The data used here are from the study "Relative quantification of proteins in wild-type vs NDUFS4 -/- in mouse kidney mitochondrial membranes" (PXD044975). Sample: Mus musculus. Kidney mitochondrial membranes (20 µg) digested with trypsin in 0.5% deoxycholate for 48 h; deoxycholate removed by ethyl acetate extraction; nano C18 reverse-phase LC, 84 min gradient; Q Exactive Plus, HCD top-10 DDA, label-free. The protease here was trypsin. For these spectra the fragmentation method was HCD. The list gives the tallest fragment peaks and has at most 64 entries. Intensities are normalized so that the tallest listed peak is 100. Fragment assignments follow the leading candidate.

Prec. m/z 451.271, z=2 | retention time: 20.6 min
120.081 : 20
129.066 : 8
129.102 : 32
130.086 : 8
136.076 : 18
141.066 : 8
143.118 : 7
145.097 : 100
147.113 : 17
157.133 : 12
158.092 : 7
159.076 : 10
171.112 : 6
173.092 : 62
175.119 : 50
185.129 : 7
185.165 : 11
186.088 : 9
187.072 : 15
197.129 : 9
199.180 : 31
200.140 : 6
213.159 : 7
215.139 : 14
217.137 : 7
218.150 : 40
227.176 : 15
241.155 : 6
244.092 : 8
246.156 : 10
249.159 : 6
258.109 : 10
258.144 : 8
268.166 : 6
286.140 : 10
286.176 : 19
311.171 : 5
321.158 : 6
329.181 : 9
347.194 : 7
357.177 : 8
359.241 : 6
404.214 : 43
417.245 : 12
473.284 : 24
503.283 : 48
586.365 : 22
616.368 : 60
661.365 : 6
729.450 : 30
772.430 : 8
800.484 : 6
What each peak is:
147.11  y1
218.15  y2
347.19  y3
404.21  y4
503.28  y5
616.37  y6
729.45  y7
800.48  y8
173.09  b2
286.18  b3
129.10  y1-18
130.09  y1-17
200.14  y2-18
329.18  y3-18
268.17  b3-18
145.10  a2
157.13  internal-AI-28
159.08  internal-GE-28
185.13  internal-AI
185.17  internal-LV-28
187.07  internal-GE
199.18  internal-IL-28
213.16  internal-LV
227.18  internal-IL
258.11  internal-GEA
286.14  internal-VGE
357.18  internal-VGEA
ID: TAILVGEAK
Chance of being right: 0.99
Matched intensity: 68%
Protein's organism: Mus musculus
Termini: one end was not made by the enzyme
Order not shown by the fragments: none